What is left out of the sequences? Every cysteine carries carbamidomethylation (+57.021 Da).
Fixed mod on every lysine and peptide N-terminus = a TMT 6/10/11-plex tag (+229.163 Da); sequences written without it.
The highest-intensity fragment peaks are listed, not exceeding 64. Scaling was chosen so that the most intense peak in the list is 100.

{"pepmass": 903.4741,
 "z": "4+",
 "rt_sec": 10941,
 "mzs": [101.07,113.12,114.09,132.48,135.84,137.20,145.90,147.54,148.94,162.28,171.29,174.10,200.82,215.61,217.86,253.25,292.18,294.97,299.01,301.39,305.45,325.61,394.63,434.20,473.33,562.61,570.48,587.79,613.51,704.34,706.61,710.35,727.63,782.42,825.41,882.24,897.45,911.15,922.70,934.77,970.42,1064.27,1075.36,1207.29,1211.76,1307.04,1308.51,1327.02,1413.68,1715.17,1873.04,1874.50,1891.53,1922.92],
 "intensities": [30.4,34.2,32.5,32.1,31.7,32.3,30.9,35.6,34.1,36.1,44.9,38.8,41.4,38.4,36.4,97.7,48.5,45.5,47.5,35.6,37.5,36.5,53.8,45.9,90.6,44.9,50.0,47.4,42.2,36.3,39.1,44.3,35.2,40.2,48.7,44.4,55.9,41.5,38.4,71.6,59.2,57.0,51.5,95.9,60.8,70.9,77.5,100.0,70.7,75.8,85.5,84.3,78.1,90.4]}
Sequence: FIYEDEQCVAFNDISAQAPTHFLVIPK [0.60]
Observed mass: 3609.867 Da
Fragment assignments: 473.33 = y2, 782.42 = b4, 897.45 = b5, 1413.68 = b9, 101.07 = imm Q

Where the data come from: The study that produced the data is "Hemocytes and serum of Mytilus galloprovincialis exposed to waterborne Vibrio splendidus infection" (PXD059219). The sample under study is from Mytilus galloprovincialis. The sample: run type: fraction series; material: hemocytes; tmt mix: 5 control and 5 Vibrio splendidus infected pools; fraction: high pH fraction 6. Protease: trypsin. MS instrument: LTQ Orbitrap Elite.